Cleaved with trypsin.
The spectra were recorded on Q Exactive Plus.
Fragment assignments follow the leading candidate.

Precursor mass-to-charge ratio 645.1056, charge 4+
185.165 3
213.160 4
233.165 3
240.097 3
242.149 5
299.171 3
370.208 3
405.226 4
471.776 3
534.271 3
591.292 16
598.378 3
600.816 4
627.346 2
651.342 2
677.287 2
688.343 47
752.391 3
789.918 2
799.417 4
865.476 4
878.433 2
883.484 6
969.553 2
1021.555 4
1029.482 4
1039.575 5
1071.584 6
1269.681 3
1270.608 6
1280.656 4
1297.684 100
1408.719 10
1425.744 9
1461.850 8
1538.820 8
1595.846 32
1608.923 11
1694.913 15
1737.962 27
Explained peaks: y5 598.378; y9 2+ 471.776; y10 1071.584; y11 2+ 600.816; y12 1297.684; y13 1425.744; y14 1538.820; y15 1595.846; y16 1694.913; b8 883.484; b10 1039.575; y12-NH3 1280.656; y13-NH3 1408.719; y15-NH3 2+ 789.918; b2-H2O 240.097; b6-H2O 651.342; b7-H2O 752.391; b8-H2O 865.476; b10-H2O 1021.555; internal-IV-CO 185.165; internal-IV 213.160; internal-LQ 242.149; internal-GLQ 299.171
Proposed sequence: EQSKPVTIVGLQPEEGSSIPGIRR
How sure: 90%
Not ruled out: none close
Chemical formula: C111H189N33O37 | Calculated mass: 2576.3922 Da | Bonds covered: 9 of 23 | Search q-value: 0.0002 | Observed mass: 2576.393 Da